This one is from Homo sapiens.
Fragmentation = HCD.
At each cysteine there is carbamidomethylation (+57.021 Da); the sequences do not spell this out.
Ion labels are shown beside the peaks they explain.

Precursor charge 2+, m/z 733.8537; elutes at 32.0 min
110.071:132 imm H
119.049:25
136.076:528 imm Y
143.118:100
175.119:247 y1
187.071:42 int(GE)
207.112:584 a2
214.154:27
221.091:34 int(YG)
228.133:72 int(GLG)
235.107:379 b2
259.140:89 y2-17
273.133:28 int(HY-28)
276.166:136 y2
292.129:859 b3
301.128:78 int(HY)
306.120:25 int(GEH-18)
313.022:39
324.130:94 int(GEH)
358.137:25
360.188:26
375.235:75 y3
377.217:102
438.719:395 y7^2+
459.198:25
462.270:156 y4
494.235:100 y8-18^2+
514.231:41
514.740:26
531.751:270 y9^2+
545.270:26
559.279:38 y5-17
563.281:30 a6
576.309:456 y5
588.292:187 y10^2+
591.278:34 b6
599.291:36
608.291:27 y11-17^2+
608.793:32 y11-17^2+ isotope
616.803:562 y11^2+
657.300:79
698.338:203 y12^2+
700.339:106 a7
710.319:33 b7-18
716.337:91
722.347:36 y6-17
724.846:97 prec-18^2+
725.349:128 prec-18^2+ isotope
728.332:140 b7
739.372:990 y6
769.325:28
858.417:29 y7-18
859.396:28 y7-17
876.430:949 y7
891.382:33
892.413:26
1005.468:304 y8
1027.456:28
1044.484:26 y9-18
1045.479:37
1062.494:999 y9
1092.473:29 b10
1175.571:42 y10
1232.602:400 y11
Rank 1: AYGLGEHYNSVTR
Confidence: 0.99
Runners-up: -
Calculated mass: 1465.6950 Da
Precursor error: -1.5 ppm
Matched intensity: 93%
Cleavages seen: 12 of 12
Protein match: Deubiquitinase OTUD6B (OTUD6B, Q8N6M0)
Position in protein: 271-283
Species: Homo sapiens
Order not fixed by the main ion series: none